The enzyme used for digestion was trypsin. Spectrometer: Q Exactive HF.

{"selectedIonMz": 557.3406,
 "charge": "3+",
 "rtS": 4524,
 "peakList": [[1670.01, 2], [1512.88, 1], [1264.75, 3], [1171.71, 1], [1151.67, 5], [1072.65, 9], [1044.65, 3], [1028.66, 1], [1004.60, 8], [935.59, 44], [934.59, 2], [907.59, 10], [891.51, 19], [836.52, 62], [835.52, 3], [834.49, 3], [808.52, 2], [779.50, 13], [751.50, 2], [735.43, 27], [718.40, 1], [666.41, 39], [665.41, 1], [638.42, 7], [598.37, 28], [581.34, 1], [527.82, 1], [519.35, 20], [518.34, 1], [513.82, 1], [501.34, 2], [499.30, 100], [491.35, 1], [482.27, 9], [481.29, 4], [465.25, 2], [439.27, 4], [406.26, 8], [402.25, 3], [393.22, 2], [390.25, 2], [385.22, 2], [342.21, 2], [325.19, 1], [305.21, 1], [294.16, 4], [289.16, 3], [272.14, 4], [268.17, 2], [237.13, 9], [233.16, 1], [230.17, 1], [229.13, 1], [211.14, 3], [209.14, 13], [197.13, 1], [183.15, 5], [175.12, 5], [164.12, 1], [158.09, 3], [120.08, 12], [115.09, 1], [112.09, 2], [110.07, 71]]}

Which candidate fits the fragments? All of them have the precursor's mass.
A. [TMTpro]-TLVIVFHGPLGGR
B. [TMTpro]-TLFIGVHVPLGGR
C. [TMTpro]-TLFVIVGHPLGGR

Best fit: B

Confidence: 0.99
Ions assigned:
mz,ion
110.07,imm. H
112.09,imm. R-NH3
120.08,imm. F
158.09,y_1-NH3+
175.12,y_1+
183.15,int PL-CO
197.13,int VP
209.14,int VH-CO
211.14,int PL
237.13,int VH
268.17,int PLG
272.14,y_3-NH3+
289.16,y_3+
294.16,int GVH
305.21,intact tag
325.19,int PLGG
385.22,y_4-NH3+
393.22,int GVHV
402.25,y_4+
406.26,b_1+
482.27,y_5-NH3+
491.35,a_2+
499.30,y_5+
501.34,b_2-H2O+
519.35,b_2+
527.82,b_7-H2O++
581.34,y_6-NH3+
598.37,y_6+
638.42,a_3+
666.41,b_3+
718.40,y_7-NH3+
735.43,y_7+
751.50,a_4+
779.50,b_4+
808.52,a_5+
834.49,y_8+
836.52,b_5+
891.51,y_9+
907.59,a_6+
935.59,b_6+
1004.60,y_10+
1044.65,a_7+
1072.65,b_7+
1151.67,y_11+
1171.71,b_8+
1264.75,y_12+
1670.01,precursor+